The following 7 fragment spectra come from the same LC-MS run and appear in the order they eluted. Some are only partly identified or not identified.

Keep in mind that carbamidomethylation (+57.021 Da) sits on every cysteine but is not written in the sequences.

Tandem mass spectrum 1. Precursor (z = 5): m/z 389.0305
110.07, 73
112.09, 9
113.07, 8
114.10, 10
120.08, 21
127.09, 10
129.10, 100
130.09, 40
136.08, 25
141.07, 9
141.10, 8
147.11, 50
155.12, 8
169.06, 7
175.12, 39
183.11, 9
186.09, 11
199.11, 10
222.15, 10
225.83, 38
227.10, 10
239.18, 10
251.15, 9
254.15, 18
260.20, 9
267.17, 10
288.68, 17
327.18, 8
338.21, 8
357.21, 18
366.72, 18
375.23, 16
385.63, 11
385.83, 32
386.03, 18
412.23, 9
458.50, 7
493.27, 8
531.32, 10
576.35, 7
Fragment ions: none made
Suggested sequence: unidentified
Neutral mass: 1940.116 Da

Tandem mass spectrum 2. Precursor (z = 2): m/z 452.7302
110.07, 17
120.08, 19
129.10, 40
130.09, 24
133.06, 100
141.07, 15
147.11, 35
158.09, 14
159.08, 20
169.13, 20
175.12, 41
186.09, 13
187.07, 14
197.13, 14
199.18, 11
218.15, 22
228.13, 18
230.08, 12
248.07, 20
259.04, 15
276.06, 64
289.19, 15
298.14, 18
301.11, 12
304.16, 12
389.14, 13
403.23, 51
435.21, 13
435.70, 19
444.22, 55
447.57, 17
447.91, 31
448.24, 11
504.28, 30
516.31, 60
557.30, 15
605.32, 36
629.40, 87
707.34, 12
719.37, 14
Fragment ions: y1 at 147.11 | y2 at 218.15 | y3 at 289.19 | y4 at 403.23 | y5 at 516.31 | y6 at 629.40 | b2 at 276.06 | b3 at 389.14 | y1-H2O at 129.10 | y1-NH3 at 130.09 | a2 at 248.07 | precursor-NH3²⁺ at 444.22 | int(NA-CO) at 158.09 | int(NA) at 186.09 | int(IN) at 228.13
Suggested sequence: DCLINAAK - strong, 95%
PTMs: only the fixed ones | Calculated mass: 903.4484 Da | Precursor mass error: -2.8 ppm | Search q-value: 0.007 | Protein: T-complex protein 1 subunit alpha (TCP1, P17987) | Neutral mass: 903.446 Da

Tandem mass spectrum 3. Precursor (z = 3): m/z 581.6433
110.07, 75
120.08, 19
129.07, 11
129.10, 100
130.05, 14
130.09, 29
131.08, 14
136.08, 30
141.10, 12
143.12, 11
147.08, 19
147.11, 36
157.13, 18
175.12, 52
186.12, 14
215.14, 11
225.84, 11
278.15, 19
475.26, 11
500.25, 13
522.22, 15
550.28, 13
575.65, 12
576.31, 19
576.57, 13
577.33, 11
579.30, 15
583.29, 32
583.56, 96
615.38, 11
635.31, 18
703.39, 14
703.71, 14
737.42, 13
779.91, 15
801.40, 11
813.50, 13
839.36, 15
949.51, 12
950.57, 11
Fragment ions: y1 at 175.12 | y3²⁺ at 186.12 | y8 at 813.50 | y15²⁺ at 779.91 | a2 at 157.13 | precursor-H2O³⁺ at 575.65
Suggested sequence: ALTECQGAVGLGSKPVR - very weak, 30%
Neutral mass: 1741.908 Da

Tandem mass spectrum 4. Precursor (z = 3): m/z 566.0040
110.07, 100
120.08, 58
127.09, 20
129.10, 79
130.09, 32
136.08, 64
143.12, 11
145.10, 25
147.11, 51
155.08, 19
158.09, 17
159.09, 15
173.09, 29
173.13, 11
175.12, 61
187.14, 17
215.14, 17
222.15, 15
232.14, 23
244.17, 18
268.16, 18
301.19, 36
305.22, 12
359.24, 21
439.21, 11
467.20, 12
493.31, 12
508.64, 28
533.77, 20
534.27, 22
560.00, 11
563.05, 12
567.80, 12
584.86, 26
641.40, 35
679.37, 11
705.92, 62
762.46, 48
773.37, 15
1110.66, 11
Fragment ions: none made
Suggested sequence: none found
Neutral mass: 1694.990 Da

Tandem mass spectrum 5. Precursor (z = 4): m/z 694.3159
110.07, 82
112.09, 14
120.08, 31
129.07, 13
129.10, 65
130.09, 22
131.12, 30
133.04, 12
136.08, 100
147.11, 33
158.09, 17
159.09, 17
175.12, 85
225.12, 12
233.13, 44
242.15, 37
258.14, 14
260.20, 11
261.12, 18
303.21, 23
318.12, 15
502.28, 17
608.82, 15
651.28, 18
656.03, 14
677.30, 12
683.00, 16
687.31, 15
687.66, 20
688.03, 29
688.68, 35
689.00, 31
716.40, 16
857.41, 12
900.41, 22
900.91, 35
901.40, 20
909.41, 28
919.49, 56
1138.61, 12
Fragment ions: none made
Suggested sequence: not identified
Neutral mass: 2773.234 Da

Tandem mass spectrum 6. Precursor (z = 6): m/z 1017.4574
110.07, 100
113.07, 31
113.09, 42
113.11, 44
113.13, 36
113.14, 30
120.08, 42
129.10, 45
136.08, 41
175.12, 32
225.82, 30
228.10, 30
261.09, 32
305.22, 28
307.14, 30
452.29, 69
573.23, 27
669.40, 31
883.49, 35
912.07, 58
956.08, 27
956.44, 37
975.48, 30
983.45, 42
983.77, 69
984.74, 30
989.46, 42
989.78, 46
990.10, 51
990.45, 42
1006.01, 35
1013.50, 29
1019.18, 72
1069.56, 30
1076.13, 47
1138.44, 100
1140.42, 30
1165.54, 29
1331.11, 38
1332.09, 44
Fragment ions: none made
Suggested sequence: none found
Neutral mass: 6098.701 Da

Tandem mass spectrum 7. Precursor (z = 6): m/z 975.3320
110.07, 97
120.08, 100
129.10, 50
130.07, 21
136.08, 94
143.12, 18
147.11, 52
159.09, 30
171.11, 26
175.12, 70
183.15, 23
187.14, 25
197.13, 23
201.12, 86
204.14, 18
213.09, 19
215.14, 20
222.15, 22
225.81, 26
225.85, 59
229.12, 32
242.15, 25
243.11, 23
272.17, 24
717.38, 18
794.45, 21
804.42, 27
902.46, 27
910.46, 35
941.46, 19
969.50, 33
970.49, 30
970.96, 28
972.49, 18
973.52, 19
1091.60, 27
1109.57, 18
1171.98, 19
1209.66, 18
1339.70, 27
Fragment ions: none made
Suggested sequence: no confident match
Neutral mass: 5845.948 Da

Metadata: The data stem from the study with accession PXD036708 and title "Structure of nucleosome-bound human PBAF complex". The sample material stems from Homo sapiens. The sample: strain: Expi293F; material: purified recombinant PBAF complex bound to acetylated nucleosome; treatment: DSS cross-linking with ADP-BeF3. Digestion protease: trypsin. Measured on Q Exactive (HCD).